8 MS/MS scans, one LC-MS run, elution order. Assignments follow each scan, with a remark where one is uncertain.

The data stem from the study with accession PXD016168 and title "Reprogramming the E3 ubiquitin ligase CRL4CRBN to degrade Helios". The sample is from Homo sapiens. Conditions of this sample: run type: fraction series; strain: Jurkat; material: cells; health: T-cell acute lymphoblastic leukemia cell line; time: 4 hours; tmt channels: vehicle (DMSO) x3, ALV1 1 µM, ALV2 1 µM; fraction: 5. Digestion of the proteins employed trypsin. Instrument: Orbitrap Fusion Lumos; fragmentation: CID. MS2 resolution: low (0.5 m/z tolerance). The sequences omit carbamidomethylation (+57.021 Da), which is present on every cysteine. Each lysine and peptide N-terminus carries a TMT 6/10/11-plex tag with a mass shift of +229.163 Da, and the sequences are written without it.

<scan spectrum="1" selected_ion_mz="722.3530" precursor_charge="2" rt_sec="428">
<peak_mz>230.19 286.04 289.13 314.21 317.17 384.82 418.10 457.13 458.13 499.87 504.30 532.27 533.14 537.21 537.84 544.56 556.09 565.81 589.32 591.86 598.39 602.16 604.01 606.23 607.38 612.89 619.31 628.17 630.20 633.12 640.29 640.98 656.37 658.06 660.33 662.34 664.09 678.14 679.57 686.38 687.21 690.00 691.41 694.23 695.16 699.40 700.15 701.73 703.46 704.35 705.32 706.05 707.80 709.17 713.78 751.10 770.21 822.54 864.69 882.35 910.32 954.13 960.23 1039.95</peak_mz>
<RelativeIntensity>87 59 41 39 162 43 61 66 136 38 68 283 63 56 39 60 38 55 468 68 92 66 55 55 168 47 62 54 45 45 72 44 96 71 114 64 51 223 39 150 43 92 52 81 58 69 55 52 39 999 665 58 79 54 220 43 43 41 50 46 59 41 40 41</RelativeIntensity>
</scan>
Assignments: no ion series assigned
Possible identities: no reliable match

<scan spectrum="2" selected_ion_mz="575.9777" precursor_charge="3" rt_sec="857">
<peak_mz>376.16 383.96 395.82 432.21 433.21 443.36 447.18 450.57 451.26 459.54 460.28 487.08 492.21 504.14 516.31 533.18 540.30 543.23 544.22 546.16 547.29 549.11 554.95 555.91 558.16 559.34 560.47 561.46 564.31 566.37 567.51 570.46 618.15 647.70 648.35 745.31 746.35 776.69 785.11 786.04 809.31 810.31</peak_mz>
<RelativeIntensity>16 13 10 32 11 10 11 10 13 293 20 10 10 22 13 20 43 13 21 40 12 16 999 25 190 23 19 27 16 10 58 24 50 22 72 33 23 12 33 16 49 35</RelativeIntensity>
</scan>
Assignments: no ion series assigned
Possible identities: no peptide assigned

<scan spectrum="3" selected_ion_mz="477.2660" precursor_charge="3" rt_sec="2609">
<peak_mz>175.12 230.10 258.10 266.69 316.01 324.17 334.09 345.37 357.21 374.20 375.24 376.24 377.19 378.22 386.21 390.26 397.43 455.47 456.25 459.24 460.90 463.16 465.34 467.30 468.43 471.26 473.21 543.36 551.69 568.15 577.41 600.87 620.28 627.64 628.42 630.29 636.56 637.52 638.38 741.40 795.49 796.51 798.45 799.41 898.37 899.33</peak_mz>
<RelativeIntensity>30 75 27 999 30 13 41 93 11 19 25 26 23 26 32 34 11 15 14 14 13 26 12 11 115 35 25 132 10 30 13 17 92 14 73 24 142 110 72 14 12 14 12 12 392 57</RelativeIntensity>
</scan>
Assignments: no ion series assigned
Possible identities: no peptide assigned

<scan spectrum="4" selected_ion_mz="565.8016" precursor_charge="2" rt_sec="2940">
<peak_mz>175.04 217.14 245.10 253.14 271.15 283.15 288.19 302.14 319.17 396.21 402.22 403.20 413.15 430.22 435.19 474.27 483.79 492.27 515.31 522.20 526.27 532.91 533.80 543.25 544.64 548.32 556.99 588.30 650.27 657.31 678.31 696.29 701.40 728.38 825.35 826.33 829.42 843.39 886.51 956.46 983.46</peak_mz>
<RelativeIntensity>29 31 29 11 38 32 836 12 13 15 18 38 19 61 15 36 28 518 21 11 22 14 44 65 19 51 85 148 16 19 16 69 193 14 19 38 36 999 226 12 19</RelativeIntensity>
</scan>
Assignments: no ion series assigned
Possible identities: no peptide assigned

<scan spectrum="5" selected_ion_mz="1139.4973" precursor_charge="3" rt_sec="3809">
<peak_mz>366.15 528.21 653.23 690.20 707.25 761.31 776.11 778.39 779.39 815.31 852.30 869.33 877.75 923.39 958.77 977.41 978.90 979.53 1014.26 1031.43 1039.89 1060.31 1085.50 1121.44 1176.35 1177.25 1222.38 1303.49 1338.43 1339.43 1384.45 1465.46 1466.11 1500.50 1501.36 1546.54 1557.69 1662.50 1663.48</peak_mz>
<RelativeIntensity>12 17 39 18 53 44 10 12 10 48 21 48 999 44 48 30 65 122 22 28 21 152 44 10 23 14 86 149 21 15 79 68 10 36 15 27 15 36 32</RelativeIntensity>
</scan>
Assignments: no ion series assigned
Possible identities: no peptide assigned

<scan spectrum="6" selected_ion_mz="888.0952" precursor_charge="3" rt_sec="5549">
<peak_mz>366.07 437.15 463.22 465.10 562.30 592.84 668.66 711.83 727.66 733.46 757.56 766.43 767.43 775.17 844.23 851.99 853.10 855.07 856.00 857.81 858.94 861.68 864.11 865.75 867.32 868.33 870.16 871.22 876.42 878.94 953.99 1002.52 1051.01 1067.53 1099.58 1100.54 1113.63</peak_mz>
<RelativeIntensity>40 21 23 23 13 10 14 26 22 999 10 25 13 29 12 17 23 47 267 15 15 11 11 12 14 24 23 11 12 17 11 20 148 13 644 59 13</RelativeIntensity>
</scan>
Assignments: no ion series assigned
Possible identities: no reliable match

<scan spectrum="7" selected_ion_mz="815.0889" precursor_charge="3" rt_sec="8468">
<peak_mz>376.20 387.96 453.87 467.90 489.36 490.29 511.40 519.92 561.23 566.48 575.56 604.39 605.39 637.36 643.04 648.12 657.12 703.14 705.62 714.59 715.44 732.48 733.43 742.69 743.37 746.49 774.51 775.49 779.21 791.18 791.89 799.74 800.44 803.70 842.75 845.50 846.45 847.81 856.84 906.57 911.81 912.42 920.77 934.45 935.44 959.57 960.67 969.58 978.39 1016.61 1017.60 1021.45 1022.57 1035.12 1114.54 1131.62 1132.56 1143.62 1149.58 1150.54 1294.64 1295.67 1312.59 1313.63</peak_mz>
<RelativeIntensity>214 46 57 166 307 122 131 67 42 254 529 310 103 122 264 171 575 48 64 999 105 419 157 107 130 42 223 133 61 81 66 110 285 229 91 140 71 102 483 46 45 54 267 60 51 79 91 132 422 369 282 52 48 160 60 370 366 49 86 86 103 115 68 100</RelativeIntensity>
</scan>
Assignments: no ion series assigned
Possible identities: unknown

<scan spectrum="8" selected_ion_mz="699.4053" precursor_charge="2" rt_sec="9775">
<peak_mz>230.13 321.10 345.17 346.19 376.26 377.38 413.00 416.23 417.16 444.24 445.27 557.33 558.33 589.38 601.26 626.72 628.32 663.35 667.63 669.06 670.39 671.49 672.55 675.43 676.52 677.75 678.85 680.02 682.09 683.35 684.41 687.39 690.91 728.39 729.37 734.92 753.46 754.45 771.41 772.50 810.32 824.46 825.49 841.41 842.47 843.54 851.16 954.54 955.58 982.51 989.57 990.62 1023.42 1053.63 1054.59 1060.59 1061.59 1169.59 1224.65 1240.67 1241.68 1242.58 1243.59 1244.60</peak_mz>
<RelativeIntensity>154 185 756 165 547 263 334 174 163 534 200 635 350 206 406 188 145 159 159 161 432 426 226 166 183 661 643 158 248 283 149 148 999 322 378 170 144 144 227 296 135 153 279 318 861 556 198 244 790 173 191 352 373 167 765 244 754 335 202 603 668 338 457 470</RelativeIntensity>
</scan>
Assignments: 321.10 y2-17, 345.17 b1, 416.23 a2, 444.24 b2, 445.27 b2 isotope, 557.33 b3, 670.39 b4, 728.39 y6, 753.46 b5-18, 771.41 b5, 824.46 b6-18, 841.41 y7, 842.47 b6, 843.54 b6 isotope, 954.54 y8, 989.57 b7, 1053.63 y9, 1060.59 b8
Possible identities:
  DVLLTAFAYR | good
Calculated monoisotopic mass: 1396.7917 Da; Bond coverage: 8 of 9; From protein: Fanconi anemia group G protein (FANCG, O15287); Position in protein: 205-214